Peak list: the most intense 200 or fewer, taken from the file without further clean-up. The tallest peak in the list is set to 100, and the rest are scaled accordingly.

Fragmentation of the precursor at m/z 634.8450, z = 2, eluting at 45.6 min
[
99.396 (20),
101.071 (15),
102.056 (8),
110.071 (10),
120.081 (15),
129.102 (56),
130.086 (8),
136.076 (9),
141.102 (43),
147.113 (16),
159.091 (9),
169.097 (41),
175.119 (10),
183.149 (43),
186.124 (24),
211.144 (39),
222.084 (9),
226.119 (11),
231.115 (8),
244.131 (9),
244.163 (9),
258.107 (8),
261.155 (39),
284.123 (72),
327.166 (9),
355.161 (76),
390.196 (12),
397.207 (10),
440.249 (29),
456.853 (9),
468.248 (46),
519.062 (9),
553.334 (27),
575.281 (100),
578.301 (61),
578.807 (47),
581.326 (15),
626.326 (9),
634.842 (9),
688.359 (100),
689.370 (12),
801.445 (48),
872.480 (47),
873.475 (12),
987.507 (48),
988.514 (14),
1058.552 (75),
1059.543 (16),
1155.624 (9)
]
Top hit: LPADALLGQENK
Probability: 0.99
Formula: C55H93N15O19
Theoretical neutral mass: 1267.6772 Da
Explained intensity: 85%
Cleavages seen: 10 of 11
Taxon: Xenopus laevis
Neutral mass: 1267.675 Da
Fragment ions:
147.113  y1
261.155  y2
390.196  y3
575.281  y5
688.359  y6
801.445  y7
872.480  y8
987.507  y9
1058.552  y10
578.301  y11^2+
211.144  b2
397.207  b4
468.248  b5
581.326  b6
129.102  y1-H2O
130.086  y1-NH3
244.131  y2-NH3
183.149  a2
440.249  a5
553.334  a6
626.326  p-NH3^2+
634.842  p^2+
141.102  internal PA-CO
169.097  internal PA
258.107  internal QE
284.123  internal PAD
355.161  internal PADA
101.071  imm. Q
102.056  imm. E
578.807  y11^2+ 13C
988.514  y9 13C

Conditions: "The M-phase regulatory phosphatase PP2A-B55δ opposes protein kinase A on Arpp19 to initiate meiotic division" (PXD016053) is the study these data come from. Species sampled: Xenopus laevis. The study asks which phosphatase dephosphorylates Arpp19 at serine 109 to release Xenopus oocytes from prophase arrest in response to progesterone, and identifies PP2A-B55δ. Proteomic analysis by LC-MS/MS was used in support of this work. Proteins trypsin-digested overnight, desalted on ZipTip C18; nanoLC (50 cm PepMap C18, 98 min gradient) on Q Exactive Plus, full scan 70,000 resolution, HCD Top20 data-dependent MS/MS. Protein cleavage by trypsin. Note that the instrument was Q Exactive Plus.